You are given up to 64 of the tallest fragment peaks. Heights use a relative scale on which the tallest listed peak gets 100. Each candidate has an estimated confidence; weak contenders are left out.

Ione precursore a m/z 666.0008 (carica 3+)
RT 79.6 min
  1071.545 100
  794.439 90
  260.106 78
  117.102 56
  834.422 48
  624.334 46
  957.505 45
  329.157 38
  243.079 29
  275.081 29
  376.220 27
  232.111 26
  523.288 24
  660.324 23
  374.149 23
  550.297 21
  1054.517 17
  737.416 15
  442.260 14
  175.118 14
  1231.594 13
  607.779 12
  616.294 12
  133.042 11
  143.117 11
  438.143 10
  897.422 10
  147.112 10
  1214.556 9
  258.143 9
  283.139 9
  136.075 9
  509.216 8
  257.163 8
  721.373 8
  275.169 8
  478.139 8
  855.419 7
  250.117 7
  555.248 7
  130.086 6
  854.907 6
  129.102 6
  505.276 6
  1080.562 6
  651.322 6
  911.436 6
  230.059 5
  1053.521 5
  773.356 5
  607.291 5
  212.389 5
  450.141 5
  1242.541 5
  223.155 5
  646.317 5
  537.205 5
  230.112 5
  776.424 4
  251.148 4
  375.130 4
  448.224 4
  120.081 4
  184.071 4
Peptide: RGDPELNDTDRIYYLR [strong]
Mods: none
Formula: C86H134N26O29
Monoisotopic mass: 1994.9810 Da
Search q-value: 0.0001
Measured neutral mass: 1994.981 Da
Peaks accounted for: [(136.08, "imm Y"), (175.12, "y1+"), (329.16, "b3+"), (442.26, "y6++"), (550.30, "y8++"), (555.25, "b5+"), (651.32, "b6-NH3+"), (660.32, "precursor-NH3+++"), (721.37, "y11++"), (773.36, "b13++"), (834.42, "y13++"), (854.91, "b14++"), (897.42, "b8+"), (911.44, "b15++")]
Probably co-isolated: VC(+57.02)NYGLTFTQK (2+, m/z 665.83): y1+ 147.11, b2+ 260.11, y2+ 275.17, b3+ 374.15, y3+ 376.22, y4+ 523.29, y5+ 624.33, y6+ 737.42, y7+ 794.44, y8+ 957.51, y9+ 1071.55

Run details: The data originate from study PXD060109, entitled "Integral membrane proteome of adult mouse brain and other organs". The origin of the sample is Mus musculus. The protease used was trypsin.